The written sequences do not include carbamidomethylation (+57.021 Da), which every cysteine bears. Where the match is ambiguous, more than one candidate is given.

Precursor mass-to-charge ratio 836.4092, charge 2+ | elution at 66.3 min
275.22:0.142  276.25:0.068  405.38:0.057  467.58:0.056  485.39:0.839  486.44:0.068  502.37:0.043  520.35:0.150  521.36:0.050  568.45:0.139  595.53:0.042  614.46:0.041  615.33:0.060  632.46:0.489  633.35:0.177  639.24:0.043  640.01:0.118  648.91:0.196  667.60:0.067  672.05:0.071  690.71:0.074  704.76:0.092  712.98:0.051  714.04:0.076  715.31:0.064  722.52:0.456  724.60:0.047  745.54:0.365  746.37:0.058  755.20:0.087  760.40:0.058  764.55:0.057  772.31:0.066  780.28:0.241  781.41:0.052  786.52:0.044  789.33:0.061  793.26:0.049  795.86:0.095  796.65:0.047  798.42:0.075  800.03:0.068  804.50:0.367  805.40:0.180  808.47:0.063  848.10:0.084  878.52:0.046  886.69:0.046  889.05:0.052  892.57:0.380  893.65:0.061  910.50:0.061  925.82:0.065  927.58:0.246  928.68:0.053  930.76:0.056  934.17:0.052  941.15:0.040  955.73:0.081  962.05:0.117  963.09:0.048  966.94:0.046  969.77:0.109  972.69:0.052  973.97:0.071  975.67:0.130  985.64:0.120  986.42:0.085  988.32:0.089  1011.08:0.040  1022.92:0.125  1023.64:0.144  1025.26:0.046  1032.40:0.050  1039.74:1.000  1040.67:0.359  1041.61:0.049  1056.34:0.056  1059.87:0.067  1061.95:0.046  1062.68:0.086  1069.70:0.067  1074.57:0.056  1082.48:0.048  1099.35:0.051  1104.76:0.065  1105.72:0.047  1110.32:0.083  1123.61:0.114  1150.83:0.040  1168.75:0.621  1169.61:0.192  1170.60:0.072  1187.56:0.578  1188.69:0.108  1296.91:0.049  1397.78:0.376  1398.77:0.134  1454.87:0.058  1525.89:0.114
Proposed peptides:
* IDFQEFM[+15.9949]IM[+15.9949]PIGAK: 99%
Modified residues: oxidation on M7 and oxidation on M9
Chemical formula: C76H118N16O22S2
Precursor error: -0.6 ppm
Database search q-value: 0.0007
Ions assigned: y3 at 275.22, y5 at 485.39, y9(2+) at 520.35, y6-H2O at 614.46, y6 at 632.46, y11-H2O(2+) at 640.01, y11(2+) at 648.91, y12(2+) at 722.52, y7 at 745.54, y7 iso1 at 746.37, b6 or y13(2+) at 780.28, y8 at 892.57, y8 iso1 at 893.65, b7-NH3 at 910.50, b7 at 927.58, b7 iso1 at 928.68, b8-NH3 at 1023.64, y9 at 1039.74, y10 at 1168.75, b9 at 1187.56, b9 iso1 at 1188.69, b11 at 1397.78, b11 iso1 at 1398.77, b12 at 1454.87, b13 at 1525.89

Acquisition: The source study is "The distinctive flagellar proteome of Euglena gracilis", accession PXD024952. The sample was sourced from Euglena gracilis. The sample: strain: Z1; medium: Hutner's medium; material: flagellar fraction. Protease for the digest: trypsin. Instrument: LTQ Orbitrap Velos; fragmentation: CID. The fragment scans are low resolution (about ±0.5 m/z).